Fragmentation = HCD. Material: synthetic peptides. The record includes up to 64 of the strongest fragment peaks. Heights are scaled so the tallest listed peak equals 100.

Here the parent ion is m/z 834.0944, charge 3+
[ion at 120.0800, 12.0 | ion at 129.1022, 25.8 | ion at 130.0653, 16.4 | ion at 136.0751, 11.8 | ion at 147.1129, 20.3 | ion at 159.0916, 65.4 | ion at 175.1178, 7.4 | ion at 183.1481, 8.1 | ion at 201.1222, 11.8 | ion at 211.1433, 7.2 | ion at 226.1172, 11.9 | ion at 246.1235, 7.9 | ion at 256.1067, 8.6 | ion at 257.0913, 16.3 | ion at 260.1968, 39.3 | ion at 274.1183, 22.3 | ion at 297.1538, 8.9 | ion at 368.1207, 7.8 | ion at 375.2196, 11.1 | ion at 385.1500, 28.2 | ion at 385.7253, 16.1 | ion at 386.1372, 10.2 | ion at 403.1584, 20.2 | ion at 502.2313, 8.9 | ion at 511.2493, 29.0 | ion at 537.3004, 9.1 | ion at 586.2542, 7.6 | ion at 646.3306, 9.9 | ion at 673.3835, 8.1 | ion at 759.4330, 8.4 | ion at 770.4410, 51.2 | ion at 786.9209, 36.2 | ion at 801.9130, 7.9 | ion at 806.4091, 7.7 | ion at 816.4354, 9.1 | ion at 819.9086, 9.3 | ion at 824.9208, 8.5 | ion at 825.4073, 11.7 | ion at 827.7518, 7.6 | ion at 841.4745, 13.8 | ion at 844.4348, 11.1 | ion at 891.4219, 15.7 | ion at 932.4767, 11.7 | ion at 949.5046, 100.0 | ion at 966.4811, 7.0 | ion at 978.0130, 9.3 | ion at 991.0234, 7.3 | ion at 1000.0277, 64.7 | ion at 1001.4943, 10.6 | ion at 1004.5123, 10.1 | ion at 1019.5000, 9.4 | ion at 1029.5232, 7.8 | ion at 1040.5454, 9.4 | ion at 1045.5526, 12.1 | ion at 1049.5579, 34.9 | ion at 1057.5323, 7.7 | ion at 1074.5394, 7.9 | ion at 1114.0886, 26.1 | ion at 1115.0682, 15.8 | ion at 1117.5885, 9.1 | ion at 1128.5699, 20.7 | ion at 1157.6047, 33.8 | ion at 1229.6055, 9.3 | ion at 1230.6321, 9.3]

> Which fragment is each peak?
147.1129: y1 | 260.1968: y2 | 375.2196: y3 | 673.3835: y7 | 770.4410: y8 | 385.7253: y8 2+ | 841.4745: y9 | 786.9209: y15 2+ | 844.4348: y16 2+ | 949.5046: y18 2+ | 1000.0277: y19 2+ | 1049.5579: y20 2+ | 1114.0886: y21 2+ | 1157.6047: y22 2+ | 274.1183: b2 | 403.1584: b3 | 502.2313: b4 | 129.1022: y1-H2O | 991.0234: y19-H2O 2+ | 1040.5454: y20-H2O 2+ | 256.1067: b2-H2O | 385.1500: b3-H2O | 246.1235: a2 | 183.1481: int. PL-CO | 201.1222: int. VT | 211.1433: int. PL | 226.1172: int. APG | 297.1538: int. AAPG | 511.2493: int. PGAAVD | 120.0800: imm. F | 159.0916: imm. W

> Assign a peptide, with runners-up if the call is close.
WSEVTPLDFREDLAAPGAAVDIK (prob. 99%)

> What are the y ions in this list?
y1, y2, y3, y7, y8, y9, y15, y16, y18, y19, y20, y21 and y22.